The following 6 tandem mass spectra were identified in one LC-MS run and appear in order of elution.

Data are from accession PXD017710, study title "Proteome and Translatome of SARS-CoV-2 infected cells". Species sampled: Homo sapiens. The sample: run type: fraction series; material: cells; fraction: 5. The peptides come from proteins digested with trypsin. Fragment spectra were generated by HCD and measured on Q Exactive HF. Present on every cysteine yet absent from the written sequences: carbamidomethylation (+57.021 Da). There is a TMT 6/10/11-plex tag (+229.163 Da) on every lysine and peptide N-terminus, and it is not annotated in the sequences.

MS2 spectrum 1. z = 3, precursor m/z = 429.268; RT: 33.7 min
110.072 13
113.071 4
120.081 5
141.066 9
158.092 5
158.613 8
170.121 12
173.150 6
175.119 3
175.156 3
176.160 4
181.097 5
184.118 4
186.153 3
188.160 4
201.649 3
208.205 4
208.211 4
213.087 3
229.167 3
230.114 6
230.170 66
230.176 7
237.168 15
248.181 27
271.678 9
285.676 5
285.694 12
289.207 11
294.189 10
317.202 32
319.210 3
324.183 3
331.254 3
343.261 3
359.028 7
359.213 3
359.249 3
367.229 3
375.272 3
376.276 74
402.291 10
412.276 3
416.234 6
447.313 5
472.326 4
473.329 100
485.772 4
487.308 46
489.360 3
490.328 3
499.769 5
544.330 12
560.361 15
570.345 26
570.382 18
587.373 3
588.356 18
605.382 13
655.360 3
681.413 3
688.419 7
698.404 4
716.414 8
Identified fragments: 376.276 [y1 +K], 473.329 [y2 +P], 237.168 [y2 2+], 570.382 [y3 +P], 285.694 [y3 2+], 317.202 [b1 +S], 487.308 [b3 +LG], 588.356 [b4 +T], 716.414 [b5 +Q], 359.249 [y1-NH3], 681.413 [y4-NH3], 412.276 [b2-H2O], 570.345 [b4-H2O], 698.404 [b5-H2O], 289.207 [a1], 402.291 [a2], 560.361 [a4], 688.419 [a5], 230.114 [internal TQ], 230.170 [tag ion]
Call: SLGTQPPK [0.99]
Intensity explained: 66%

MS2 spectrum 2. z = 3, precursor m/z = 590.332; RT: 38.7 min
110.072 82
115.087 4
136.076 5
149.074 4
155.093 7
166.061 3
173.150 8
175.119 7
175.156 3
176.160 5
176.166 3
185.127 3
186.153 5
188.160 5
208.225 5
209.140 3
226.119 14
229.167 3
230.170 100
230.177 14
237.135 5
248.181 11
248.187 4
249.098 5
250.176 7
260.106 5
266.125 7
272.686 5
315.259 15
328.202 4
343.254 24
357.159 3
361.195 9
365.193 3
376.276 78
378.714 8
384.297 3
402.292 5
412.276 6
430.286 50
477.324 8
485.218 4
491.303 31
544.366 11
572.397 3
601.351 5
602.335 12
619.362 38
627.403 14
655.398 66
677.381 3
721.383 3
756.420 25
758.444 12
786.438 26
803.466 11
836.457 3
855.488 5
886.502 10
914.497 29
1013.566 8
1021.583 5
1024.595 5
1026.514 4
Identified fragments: 376.276 [y1 +K], 491.303 [y2 +D], 619.362 [y3 +Q], 756.420 [y4 +H], 378.714 [y4 2+], 855.488 [y5 +V], 343.254 [b1 +L], 430.286 [b2 +S], 655.398 [b4 +PQ], 786.438 [b5 +M], 914.497 [b6 +Q], 1013.566 [b7 +V], 601.351 [y3-H2O], 602.335 [y3-NH3], 412.276 [b2-H2O], 315.259 [a1], 402.292 [a2], 627.403 [a4], 758.444 [a5], 886.502 [a6], 209.140 [internal VH-CO], 226.119 [internal PQ], 237.135 [internal VH], 260.106 [internal QM], 266.125 [internal HQ], 357.159 [internal PQM], 365.193 [internal QVH], 485.218 [internal PQMQ], 110.072 [imm H], 230.170 [tag ion]
Call: LSPQMQVHQDK [0.99]
Intensity explained: 79%

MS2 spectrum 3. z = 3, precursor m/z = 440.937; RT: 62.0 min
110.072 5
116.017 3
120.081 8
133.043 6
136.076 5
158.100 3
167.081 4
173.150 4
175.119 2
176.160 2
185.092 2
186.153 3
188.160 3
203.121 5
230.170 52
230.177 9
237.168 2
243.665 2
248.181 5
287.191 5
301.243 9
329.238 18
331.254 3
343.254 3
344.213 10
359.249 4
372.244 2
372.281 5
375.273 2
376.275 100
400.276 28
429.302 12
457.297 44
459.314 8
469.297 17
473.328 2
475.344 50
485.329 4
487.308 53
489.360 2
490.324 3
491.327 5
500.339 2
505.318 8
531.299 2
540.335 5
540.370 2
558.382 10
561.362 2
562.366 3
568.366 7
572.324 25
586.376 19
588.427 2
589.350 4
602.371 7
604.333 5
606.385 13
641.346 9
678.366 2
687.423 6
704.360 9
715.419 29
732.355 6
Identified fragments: 376.275 [y1 +K], 475.344 [y2 +V], 606.385 [y3 +M], 329.238 [b1 +V], 400.276 [b2 +A], 487.308 [b3 +S], 586.376 [b4 +V], 715.419 [b5 +E], 359.249 [y1-NH3], 469.297 [b3-H2O], 568.366 [b4-H2O], 301.243 [a1], 372.281 [a2], 459.314 [a3], 558.382 [a4], 687.423 [a5], 230.170 [tag ion]
Call: VASVEMVK [0.99]
Intensity explained: 62%

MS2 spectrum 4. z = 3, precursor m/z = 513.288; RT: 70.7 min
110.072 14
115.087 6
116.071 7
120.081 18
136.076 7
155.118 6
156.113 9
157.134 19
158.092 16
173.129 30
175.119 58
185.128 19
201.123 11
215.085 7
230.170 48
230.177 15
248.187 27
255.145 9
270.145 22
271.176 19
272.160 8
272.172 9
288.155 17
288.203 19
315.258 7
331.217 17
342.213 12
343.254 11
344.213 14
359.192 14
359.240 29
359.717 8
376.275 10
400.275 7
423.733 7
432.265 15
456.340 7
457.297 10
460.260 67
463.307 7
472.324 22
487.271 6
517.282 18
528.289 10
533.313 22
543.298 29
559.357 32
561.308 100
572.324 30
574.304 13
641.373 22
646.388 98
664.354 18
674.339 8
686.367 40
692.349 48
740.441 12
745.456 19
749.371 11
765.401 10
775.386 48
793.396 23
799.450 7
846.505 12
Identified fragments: 175.119 [y1 +R], 288.203 [y2 +I], 359.240 [y3 +A], 472.324 [y4 +L], 559.357 [y5 +S], 646.388 [y6 +S], 745.456 [y7 +V], 846.505 [y8 +T], 331.217 [b1 +T], 460.260 [b2 +E], 561.308 [b3 +T], 692.349 [b4 +M], 793.396 [b5 +T], 158.092 [y1-NH3], 271.176 [y2-NH3], 342.213 [y3-NH3], 543.298 [b3-H2O], 674.339 [b4-H2O], 775.386 [b5-H2O], 432.265 [a2], 533.313 [a3], 664.354 [a4], 765.401 [a5], 157.134 [internal LA-CO], 173.129 [internal TV-CO], 185.128 [internal LA], 201.123 [internal TV], 270.145 [internal TVS-H2O], 272.160 [internal SLA], 288.155 [internal TVS], 359.192 [internal SSLA], 230.170 [tag ion]
Call: TETMTVSSLAIR [0.99]
Intensity explained: 70%

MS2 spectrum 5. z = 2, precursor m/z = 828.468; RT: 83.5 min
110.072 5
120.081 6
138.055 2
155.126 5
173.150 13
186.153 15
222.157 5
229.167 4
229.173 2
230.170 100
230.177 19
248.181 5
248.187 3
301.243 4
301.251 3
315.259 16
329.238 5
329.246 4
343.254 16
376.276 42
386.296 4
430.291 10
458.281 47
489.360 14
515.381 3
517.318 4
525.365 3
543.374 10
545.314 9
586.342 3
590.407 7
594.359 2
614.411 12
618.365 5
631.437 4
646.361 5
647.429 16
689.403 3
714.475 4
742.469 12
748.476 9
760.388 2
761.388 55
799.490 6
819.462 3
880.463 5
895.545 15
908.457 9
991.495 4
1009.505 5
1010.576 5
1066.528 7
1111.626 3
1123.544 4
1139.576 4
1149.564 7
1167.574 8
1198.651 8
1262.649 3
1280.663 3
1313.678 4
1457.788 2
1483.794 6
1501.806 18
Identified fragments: 376.276 [y1 +K], 489.360 [y2 +I], 590.407 [y3 +T], 647.429 [y4 +G], 748.476 [y5 +T], 895.545 [y6 +F], 1010.576 [y7 +D], 1111.626 [y8 +T], 1198.651 [y9 +S], 1313.678 [y10 +D], 343.254 [b1 +L], 458.281 [b2 +D], 545.314 [b3 +S], 646.361 [b4 +T], 761.388 [b5 +D], 908.457 [b6 +F], 1009.505 [b7 +T], 1066.528 [b8 +G], 1167.574 [b9 +T], 1280.663 [b10 +I], 991.495 [b7-H2O], 1149.564 [b9-H2O], 1262.649 [b10-H2O], 315.259 [a1], 430.291 [a2], 517.318 [a3], 618.365 [a4], 880.463 [a6], 1139.576 [a9], 819.462 [prec-H2O 2+], 120.081 [imm F], 230.170 [tag ion]
Call: LDSTDFTGTIK [0.99]
Intensity explained: 70%

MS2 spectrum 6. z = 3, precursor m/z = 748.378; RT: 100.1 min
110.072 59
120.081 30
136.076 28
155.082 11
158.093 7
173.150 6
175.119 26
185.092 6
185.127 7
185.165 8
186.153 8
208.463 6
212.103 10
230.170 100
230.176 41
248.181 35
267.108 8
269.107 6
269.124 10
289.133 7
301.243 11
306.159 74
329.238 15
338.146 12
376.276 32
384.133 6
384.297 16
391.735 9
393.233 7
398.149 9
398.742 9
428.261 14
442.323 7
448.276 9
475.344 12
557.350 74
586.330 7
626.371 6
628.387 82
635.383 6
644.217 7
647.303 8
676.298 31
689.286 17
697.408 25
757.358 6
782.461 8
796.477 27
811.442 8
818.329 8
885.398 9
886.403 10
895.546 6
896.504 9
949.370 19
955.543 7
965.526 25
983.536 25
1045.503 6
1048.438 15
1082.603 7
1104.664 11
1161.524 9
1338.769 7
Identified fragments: 175.119 [y1 +R], 306.159 [y2 +M], 689.286 [y5 +HMD], 818.329 [y6 +E], 949.370 [y7 +M], 1048.438 [y8 +V], 1161.524 [y9 +L], 329.238 [b1 +V], 442.323 [b2 +L], 557.350 [b3 +D], 628.387 [b4 +A], 782.461 [b6 +PG], 896.504 [b8 +GG], 983.536 [b9 +S], 1082.603 [b10 +V], 158.093 [y1-NH3], 289.133 [y2-NH3], 965.526 [b9-H2O], 301.243 [a1], 955.543 [a9], 155.082 [internal PG], 212.103 [internal PGG], 267.108 [internal EH], 269.107 [internal HM], 269.124 [internal PGGG], 384.133 [internal HMD], 398.149 [internal MEH], 110.072 [imm H], 230.170 [tag ion]
Call: VLDAPGGGSVLVMEHMDMR [0.99]
Intensity explained: 59%